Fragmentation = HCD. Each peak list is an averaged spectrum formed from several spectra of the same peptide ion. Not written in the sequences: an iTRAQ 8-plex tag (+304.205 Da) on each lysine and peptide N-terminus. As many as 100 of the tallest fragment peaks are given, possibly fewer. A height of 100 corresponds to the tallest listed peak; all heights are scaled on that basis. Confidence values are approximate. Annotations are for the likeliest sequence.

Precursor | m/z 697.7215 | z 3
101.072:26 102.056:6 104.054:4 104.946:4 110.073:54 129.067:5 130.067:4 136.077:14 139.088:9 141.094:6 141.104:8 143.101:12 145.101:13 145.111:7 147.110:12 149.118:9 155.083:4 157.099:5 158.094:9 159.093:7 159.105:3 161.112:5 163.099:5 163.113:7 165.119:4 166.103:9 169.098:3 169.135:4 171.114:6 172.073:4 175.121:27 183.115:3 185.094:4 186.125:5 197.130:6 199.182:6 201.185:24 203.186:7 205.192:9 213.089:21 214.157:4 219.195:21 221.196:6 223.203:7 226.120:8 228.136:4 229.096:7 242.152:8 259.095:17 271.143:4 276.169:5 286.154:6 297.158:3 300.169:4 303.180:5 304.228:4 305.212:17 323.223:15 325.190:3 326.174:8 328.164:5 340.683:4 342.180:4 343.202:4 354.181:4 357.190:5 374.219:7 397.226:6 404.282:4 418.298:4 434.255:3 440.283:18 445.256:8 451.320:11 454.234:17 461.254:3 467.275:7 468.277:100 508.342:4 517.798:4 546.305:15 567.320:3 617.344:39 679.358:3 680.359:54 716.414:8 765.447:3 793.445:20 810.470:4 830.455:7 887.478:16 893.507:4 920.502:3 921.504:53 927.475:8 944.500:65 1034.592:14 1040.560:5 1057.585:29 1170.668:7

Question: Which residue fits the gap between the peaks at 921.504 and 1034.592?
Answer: Observed difference: 113.088. Matching residue: leucine or isoleucine (L/I). Residue mass: 113.084.

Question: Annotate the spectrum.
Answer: 175.121 [y1], 303.180 [y3], 374.219 [y4], 445.256 [y5], 546.305 [y6], 617.344 [y7], 716.414 [y8], 830.455 [y9], 887.478 [y10], 944.500 [y11], 1057.585 [y12], 1170.668 [y13], 468.277 [b1], 680.359 [b3], 793.445 [b4], 921.504 [b5], 1034.592 [b6], 158.094 [y1-17], 286.154 [y3-17], 357.190 [y4-17], 300.169 [y7-18^2], 927.475 [y11-17], 1040.560 [y12-17], 440.283 [a1], 765.447 [a4], 893.507 [a5], 129.067 [int. AG], 171.114 [int. IG], 172.073 [int. GN], 185.094 [int. PD-28], 213.089 [int. PD], 214.157 [int. LQ-28], 228.136 [int. IGG], 229.096 [int. GGN], 242.152 [int. LQ], 271.143 [int. GNV], 326.174 [int. PDL], 328.164 [int. GGNV], 342.180 [int. IGGN], 343.202 [int. VATA], 454.234 [int. PDLQ], 567.320 [int. PDLQI], 101.072 [Imm-Q], 136.077 [Imm-Y], 305.212 [tag ion]

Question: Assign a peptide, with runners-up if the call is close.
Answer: YPDLQIIGGNVATAAGAR
Match probability: 99%

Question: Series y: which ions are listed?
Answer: y1, y3, y4, y5, y6, y7, y8, y9, y10, y11, y12 and y13.